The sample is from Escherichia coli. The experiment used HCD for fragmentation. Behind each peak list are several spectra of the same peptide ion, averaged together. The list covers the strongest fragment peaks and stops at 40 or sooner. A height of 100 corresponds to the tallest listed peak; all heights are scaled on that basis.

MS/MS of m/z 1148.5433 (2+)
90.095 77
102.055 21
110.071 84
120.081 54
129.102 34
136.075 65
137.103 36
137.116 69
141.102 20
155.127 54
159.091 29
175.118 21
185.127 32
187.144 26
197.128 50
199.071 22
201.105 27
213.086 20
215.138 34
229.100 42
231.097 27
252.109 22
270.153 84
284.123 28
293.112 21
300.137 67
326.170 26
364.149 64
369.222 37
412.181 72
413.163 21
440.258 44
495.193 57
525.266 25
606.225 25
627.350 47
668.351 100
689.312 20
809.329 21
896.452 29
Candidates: {"ITESEFLWQHNQDPMAVDK[Label:13C(6)15N(2)]": 0.90}
PTMs: a heavy SILAC label on K19; Calculated monoisotopic mass: 2295.0721 Da; Matched intensity: 56%; Bonds covered: 6 of 18; Organism: Escherichia coli; Order taken from the database: I1-T2, E3-D13, P14-M15
Assigned peaks: {"y1": 155.13, "y2": 270.15, "y3": 369.22, "y4": 440.26, "y6": 668.35, "b2": 215.14, "y1-H2O": 137.12, "b2-H2O": 197.13, "b3-H2O": 326.17, "b6-H2O": 689.31, "a2": 187.14, "internal PMA": 300.14, "internal SEF": 364.15, "internal HNQD": 495.19, "imm(E)": 102.06, "imm(H)": 110.07, "imm(F)": 120.08, "imm(W)": 159.09}